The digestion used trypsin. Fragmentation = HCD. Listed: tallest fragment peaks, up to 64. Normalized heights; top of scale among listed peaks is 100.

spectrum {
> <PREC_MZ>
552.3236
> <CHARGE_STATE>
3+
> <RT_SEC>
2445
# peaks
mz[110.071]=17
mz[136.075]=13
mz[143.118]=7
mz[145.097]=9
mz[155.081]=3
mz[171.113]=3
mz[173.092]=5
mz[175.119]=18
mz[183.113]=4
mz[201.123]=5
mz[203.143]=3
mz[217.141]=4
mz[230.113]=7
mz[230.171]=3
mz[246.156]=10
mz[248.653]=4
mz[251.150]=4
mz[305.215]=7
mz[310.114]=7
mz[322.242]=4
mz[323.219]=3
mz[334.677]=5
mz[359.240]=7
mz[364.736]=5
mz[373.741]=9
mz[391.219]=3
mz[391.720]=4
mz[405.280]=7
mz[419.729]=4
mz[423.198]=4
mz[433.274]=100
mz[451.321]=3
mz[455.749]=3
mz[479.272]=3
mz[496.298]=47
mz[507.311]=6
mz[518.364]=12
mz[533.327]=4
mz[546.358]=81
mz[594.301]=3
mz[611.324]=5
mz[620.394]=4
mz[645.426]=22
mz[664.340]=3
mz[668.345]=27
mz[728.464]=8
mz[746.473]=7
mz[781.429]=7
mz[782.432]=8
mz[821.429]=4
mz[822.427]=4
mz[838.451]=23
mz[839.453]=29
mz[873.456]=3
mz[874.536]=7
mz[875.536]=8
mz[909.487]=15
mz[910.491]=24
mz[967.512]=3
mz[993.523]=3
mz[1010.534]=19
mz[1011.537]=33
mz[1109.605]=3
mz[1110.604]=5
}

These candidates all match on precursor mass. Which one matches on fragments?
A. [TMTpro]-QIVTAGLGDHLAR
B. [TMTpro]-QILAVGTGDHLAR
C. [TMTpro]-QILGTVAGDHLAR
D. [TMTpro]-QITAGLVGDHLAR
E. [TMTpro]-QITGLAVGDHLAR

Chosen: A ([TMTpro]-QIVTAGLGDHLAR).

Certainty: 99%
Fragment matches:
110.071	imm. H
143.118	internal-GL-CO
145.097	internal-TA-CO
155.081	internal-TA-H2O
171.113	internal-GL
173.092	internal-TA
175.119	y1
183.113	internal-VT-H2O
201.123	internal-VT
230.113	internal-TAG
246.156	y2
248.653	y4++
251.150	internal-HL
305.215	tag ion
310.114	internal-GDH
334.677	y6++
359.240	y3
391.219	y7++
405.280	a1
419.729	y8++
423.198	internal-LGDH
433.274	b1
479.272	y4-NH3
496.298	y4
518.364	a2
546.358	b2
594.301	y5-NH3
611.324	y5
645.426	b3
668.345	y6
728.464	b4-H2O
746.473	b4
781.429	y7
821.429	y8-NH3
822.427	y8-NH3 iso1
838.451	y8
874.536	b6
909.487	y9
1010.534	y10
1109.605	y11